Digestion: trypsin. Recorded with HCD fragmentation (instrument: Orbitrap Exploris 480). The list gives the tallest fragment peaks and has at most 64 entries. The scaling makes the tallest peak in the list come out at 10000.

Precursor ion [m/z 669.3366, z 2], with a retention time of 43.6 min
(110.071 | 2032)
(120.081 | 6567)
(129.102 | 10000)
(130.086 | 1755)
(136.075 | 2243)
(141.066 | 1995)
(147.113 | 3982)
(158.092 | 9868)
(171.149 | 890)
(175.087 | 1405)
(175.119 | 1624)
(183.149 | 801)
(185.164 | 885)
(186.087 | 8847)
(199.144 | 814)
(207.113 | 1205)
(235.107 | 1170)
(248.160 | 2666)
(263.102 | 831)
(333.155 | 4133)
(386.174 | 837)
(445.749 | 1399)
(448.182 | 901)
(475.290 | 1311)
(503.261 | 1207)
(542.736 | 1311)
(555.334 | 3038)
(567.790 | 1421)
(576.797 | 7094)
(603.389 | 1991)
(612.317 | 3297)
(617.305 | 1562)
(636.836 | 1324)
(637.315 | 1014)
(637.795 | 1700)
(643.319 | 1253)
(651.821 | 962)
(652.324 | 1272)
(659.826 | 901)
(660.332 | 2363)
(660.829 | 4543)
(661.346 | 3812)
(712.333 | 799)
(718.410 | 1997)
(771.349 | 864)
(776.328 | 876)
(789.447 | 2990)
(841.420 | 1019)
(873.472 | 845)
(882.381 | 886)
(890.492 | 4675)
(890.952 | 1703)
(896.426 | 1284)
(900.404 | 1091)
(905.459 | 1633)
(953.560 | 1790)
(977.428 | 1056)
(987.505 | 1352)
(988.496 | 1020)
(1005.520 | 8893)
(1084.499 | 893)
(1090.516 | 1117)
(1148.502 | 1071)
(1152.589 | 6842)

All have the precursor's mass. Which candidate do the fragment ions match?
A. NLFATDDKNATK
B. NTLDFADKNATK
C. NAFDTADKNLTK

Select C (NAFDTADKNLTK). b and y ions matched to peaks: 4 for A, 4 for B and 17 for C.

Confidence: 99%
Peak labels:
y1-H2O: 129.102
a2: 158.092
y9: 1005.520
b2: 186.087
y10++: 576.797
y10: 1152.589
imm. F: 120.081
y8: 890.492
p-NH3++: 660.829
b3: 333.155
y1: 147.113
y11++: 612.317
y7: 789.447
y2: 248.160
p-H2O++: 660.332
y6: 718.410
y1-NH3: 130.086
y10-H2O++: 567.790
y8++: 445.749
y9-H2O: 987.505
y4: 475.290
y9++: 503.261
int. FD-CO: 235.107
b10: 1090.516
b9: 977.428
y9-NH3: 988.496
b4: 448.182
y8-NH3: 873.472
int. FD: 263.102